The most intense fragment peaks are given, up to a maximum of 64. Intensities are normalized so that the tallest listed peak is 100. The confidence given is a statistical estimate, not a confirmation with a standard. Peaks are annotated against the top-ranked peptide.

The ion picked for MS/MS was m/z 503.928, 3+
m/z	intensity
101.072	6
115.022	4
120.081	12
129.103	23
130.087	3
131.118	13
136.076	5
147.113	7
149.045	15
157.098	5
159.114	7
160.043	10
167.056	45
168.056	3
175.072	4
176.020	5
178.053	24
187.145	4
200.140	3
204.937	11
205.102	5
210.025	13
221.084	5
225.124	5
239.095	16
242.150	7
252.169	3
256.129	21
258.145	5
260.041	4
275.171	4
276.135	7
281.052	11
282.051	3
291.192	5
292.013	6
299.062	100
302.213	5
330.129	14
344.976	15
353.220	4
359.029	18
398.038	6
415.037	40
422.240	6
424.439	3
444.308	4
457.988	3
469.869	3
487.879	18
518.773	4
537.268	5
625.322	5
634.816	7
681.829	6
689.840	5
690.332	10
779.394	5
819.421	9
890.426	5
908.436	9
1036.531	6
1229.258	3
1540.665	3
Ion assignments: {"147.113": "y1", "275.171": "y2", "422.240": "y3", "537.268": "y4", "779.394": "y6", "908.436": "y7", "1036.531": "y8", "518.773": "y8^2+", "634.816": "y10^2+", "242.150": "b2", "129.103": "y1-H2O", "130.087": "y1-NH3", "258.145": "y2-NH3", "890.426": "y7-H2O", "689.840": "y11-H2O^2+", "690.332": "y11-NH3^2+", "225.124": "b2-NH3", "101.072": "Imm-Q", "120.081": "Imm-F"}
Best match: LQTMKEELDFQK
Confidence: 99%
Could also be: nothing close
Modified residues: none
Elemental formula: C66H108N16O22S
Share of listed intensity explained: 21%
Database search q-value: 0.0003
Protein: Prelamin-A/C (LMNA, P02545)
Location: 197-208
Species: Homo sapiens
Precursor neutral mass: 1508.762 Da
Order not fixed by the main ion series: L1-Q2, T3-M4, E7-L8

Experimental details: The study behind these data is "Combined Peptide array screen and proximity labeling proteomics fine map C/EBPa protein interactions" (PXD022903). Species sampled: Homo sapiens. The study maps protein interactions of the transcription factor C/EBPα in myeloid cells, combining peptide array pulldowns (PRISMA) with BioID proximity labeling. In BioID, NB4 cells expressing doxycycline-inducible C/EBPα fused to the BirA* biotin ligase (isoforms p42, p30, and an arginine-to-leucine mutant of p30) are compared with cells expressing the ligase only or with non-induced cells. Recorded for this sample: strain: NB4; material: cells; genotype: BirA* ligase only (control); extract: neutravidin pulldown of biotinylated proteins; method: BioID, label-free DDA, Q Exactive HF-X. The sample was digested using trypsin. Spectra were acquired by HCD fragmentation.